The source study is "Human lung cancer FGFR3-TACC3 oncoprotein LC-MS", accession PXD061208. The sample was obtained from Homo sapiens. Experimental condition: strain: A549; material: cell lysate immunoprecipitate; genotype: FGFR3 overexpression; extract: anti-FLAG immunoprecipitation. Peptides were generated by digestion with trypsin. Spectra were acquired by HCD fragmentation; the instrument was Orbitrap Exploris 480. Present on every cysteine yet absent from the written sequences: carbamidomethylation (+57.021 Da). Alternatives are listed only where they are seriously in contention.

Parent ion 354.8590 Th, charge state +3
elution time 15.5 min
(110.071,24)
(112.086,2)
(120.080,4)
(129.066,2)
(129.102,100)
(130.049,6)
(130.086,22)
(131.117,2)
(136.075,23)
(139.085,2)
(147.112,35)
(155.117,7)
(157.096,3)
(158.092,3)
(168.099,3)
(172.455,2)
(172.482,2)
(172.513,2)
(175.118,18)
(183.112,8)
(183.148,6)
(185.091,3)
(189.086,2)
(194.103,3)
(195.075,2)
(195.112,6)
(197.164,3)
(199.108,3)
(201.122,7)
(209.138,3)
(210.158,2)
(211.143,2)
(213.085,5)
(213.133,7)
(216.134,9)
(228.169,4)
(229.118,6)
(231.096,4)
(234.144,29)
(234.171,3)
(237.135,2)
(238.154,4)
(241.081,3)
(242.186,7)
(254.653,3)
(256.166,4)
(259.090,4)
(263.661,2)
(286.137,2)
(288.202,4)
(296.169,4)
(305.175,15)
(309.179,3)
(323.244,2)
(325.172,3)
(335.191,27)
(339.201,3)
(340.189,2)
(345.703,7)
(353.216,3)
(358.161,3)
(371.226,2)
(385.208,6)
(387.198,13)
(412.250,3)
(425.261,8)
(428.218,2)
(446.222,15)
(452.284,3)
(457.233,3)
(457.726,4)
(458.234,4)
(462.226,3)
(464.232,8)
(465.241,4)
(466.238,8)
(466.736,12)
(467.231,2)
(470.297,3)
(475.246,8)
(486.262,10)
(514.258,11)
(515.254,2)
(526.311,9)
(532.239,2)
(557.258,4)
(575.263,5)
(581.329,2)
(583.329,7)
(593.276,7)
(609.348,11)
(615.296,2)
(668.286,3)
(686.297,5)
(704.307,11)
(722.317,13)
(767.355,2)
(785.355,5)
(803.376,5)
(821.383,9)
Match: LKVEEETSK, confident, 99%
PTMs: none
Chemical formula: C45H79N11O18
Calculated mass: 1061.5605 Da
Precursor mass error: -5.0 ppm
Backbone bonds with an ion: 8 of 8
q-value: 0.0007
From protein: S1 RNA-binding domain-containing protein 1 (SRBD1, Q8N5C6)
Species: Homo sapiens
Measured neutral mass: 1061.555 Da
Residues whose order the peaks leave open: none
Ions assigned: {"y1": 147.11, "y2": 234.14, "y3": 335.19, "y3 2+": 168.10, "y4": 464.23, "y5": 593.28, "y6": 722.32, "y7": 821.38, "y8 2+": 475.25, "b2": 242.19, "b4": 470.30, "y1-H2O": 129.10, "y1-NH3": 130.09, "y2-H2O": 216.13, "y4-H2O": 446.22, "y5-H2O": 575.26, "y6-H2O": 704.31, "y7-H2O": 803.38, "y8-H2O 2+": 466.24, "y8-NH3 2+": 466.74, "b3-H2O": 323.24, "b4-H2O": 452.28, "b5-H2O": 581.33, "internal VEE": 358.16}